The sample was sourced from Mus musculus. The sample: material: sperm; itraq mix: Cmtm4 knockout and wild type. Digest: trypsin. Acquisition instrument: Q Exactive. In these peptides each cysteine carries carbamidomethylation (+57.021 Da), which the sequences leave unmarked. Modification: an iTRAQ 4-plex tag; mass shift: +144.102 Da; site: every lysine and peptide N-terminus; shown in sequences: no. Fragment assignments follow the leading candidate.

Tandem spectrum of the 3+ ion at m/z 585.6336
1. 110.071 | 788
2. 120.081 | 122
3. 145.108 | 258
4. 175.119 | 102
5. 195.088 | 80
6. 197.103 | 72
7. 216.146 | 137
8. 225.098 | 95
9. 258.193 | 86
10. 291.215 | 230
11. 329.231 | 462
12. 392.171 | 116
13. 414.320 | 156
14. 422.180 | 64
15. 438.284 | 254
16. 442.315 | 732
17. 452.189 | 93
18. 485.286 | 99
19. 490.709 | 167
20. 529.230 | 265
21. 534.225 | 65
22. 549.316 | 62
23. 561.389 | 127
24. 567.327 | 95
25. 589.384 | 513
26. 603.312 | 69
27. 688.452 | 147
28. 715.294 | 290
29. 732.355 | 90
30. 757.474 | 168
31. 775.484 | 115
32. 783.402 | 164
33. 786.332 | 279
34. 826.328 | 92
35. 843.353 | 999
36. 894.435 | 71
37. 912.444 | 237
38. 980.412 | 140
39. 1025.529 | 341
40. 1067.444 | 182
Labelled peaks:
110.071 imm(H)
120.081 imm(F)
145.108 intact tag
175.119 y1
195.088 int. HG
197.103 int. SH-CO
216.146 b1
225.098 int. SH
329.231 b2
392.171 y3
414.320 a3
422.180 y8^2
442.315 b3
485.286 b8^2
490.709 y9^2
529.230 y4
534.225 y10^2
549.316 b10^2
561.389 a4
589.384 b4
688.452 b5
715.294 y6
757.474 b6-H2O
775.484 b6
786.332 y7
826.328 y8-NH3
843.353 y8
980.412 y9
1067.444 y10
Peptide: ALIFVSHGAGEHCGR
Conf.: secure
Calculated monoisotopic mass: 1753.8804 Da; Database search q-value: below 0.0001; From protein: Monoglyceride lipase (Mgll, O35678); Protein positions: 43-57; Organism: Mus musculus; Measured neutral mass: 1753.879 Da; Order not fixed by the main ion series: C13-G14